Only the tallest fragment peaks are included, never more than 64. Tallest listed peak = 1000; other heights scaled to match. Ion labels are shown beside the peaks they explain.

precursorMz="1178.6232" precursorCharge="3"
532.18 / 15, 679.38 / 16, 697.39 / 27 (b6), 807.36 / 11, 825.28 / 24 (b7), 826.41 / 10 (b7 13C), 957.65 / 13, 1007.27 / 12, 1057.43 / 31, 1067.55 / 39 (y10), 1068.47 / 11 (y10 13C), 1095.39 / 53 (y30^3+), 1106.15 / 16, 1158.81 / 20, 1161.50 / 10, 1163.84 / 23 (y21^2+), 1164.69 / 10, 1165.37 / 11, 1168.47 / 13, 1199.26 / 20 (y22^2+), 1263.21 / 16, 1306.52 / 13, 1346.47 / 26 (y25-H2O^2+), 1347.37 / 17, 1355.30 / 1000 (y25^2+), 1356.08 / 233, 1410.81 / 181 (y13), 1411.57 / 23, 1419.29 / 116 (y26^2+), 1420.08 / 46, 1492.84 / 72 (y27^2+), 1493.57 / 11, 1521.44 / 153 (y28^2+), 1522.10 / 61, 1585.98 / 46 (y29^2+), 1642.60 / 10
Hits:
  SYIEGFQPSQADVVVFNELNKTPALSTPNVLR - 90%
Modified residues: none
Monoisotopic mass: 3532.8202 Da
Matched intensity: 75%
Backbone bonds with an ion: 10 of 31
Source protein: Elongation factor 1-beta (BEMITA_LOCUS3988, A0A9P0A312)
Position in protein: 23-54
Protein's organism: Bemisia tabaci
Measured neutral mass: 3532.848 Da

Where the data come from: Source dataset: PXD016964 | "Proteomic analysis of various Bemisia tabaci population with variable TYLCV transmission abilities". The sample originates from Bemisia tabaci. Adults ground in liquid nitrogen, TCA-acetone precipitation, urea solubilisation, DTT reduction, MMTS blocking, trypsin digestion, SPE desalting; nanoLC C18 on LTQ Orbitrap Velos, top-10 DDA, triplicate injections with blanks. The sample: material: whole adult insects; medium: cotton seedlings. The proteins had been digested by trypsin. Instrument for these spectra: LTQ Orbitrap Velos. Fragments were measured at unit resolution, so match them within 0.5 m/z.